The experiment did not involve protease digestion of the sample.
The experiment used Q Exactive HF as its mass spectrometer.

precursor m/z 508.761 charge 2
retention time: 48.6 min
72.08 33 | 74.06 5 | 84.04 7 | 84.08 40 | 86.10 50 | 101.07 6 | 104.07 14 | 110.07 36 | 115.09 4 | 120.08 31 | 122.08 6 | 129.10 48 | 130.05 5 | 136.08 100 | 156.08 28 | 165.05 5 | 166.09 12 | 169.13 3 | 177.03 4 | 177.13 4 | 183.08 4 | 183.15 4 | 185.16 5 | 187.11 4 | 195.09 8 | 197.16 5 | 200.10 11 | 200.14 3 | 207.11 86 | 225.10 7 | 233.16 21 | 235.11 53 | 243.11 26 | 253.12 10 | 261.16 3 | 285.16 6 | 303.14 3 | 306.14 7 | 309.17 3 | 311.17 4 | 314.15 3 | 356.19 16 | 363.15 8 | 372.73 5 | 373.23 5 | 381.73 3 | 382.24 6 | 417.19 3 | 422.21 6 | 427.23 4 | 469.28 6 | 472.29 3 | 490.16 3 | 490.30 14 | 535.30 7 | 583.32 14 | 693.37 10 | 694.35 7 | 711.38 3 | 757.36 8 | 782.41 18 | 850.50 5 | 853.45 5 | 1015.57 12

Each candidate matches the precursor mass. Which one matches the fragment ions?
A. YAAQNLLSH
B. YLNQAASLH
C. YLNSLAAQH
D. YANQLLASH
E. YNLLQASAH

YAAQNLLSH, labeled A. Matched b and y ion counts: 11 for A, 4 for B, 3 for C, 7 for D and 4 for E.

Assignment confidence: 99%
Peak assignments: Y immonium 136.08; a_2+ 207.11; b_2+ 235.11; L/I immonium 86.10; H immonium 110.07; y_1+ 156.08; y_2+ 243.11; y_7+ 782.41; y_3+ 356.19; y_5+ 583.32; internal AQ 200.10; y_6-H2O+ 693.37; y_6-NH3+ 694.35; Q-NH3 immonium 84.04; y_2-H2O+ 225.10; b_3+ 306.14; Q immonium 101.07; y_4+ 469.28; y_8+ 853.45; y_8++ 427.23; y_6+ 711.38; internal AQN 314.15